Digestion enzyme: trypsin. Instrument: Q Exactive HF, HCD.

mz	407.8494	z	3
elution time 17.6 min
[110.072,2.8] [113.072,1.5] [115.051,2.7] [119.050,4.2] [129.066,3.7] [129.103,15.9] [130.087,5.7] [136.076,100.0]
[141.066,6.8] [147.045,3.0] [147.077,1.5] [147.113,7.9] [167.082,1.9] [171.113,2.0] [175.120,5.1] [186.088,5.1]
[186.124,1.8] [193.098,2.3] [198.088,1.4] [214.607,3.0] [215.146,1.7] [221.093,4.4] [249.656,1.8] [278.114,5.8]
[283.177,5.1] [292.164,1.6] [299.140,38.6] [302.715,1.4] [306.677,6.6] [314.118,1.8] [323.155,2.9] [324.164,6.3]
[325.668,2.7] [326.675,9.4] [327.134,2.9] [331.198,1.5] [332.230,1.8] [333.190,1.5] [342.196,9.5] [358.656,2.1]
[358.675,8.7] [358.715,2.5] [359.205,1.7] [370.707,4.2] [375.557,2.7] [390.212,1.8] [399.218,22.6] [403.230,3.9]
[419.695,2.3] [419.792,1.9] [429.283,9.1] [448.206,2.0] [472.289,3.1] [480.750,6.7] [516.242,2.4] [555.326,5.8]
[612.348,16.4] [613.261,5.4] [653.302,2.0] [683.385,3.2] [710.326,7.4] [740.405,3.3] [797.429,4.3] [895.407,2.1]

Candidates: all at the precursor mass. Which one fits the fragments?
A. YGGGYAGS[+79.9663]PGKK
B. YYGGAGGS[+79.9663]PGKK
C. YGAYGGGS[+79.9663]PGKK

Result: B, YYGGAGGS[+79.9663]PGKK. Count the b and y ions that match: 7 for A, 10 for B and 7 for C.

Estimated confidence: 0.99
Labelled peaks: 115.051 = int(GG), 129.066 = int(GA), 129.103 = y1-H2O, 130.087 = y1-NH3, 136.076 = Imm-Y, 147.113 = y1, 186.088 = int(GGA), 186.124 = int(GK), 193.098 = int(YG-CO), 215.146 = y4++, 221.093 = int(YG), 249.656 = y5-H3PO4++, 278.114 = int(YGG), 283.177 = int(PGK), 299.140 = a2, 306.677 = y7-H3PO4++, 327.134 = b2, 332.230 = y3, 342.196 = y8-H3PO4++, 370.707 = y9-H3PO4++, 399.218 = y10-H3PO4++, 419.695 = y9++, 429.283 = y4, 448.206 = y10++, 480.750 = y11-H3PO4++, 555.326 = y6-H3PO4, 612.348 = y7-H3PO4, 653.302 = y6, 683.385 = y8-H3PO4, 710.326 = y7, 740.405 = y9-H3PO4, 797.429 = y10-H3PO4, 895.407 = y10